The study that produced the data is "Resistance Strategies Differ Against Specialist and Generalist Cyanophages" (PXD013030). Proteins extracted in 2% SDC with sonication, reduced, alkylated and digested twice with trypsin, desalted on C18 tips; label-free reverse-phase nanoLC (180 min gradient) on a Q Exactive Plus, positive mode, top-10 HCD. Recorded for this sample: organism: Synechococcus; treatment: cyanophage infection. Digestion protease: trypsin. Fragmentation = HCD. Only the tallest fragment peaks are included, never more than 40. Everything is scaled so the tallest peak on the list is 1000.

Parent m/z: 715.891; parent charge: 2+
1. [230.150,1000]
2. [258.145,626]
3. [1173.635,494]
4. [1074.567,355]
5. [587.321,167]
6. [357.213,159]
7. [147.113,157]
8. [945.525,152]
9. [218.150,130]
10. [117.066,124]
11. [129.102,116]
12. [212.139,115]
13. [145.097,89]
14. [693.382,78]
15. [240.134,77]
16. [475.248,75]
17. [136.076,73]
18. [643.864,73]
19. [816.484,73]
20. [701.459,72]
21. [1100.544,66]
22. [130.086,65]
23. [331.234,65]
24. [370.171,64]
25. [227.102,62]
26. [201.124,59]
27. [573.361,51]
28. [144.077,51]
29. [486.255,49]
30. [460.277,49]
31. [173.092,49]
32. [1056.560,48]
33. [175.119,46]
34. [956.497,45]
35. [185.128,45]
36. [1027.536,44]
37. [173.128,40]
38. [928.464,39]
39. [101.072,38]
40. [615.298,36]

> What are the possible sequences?
#1 (+57.02)-SLVEEDKLELAK (confidence 85%)
#2 another sequence or form (confidence 15%)

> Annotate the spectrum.
117.07 → a1
129.10 → y1-18
130.09 → y1-17
147.11 → y1
185.13 → int. LA
201.12 → y2-17
218.15 → y2
230.15 → a2
240.13 → b2-18
258.15 → b2
331.23 → y3
357.21 → b3
460.28 → y4
486.26 → b4
573.36 → y5
587.32 → y10(2+)
615.30 → b5
643.86 → y11(2+)
701.46 → y6
816.48 → y7
945.53 → y8
1056.56 → y9-18
1074.57 → y9
1100.54 → b9
1173.64 → y10

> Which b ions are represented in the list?
b2, b3, b4, b5 and b9.

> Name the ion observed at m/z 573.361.
The ion observed at m/z 573.361 is y5. It represents the last 5 residues (LELAK), charge 1+.

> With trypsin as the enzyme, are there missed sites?
1 left uncut: after K7.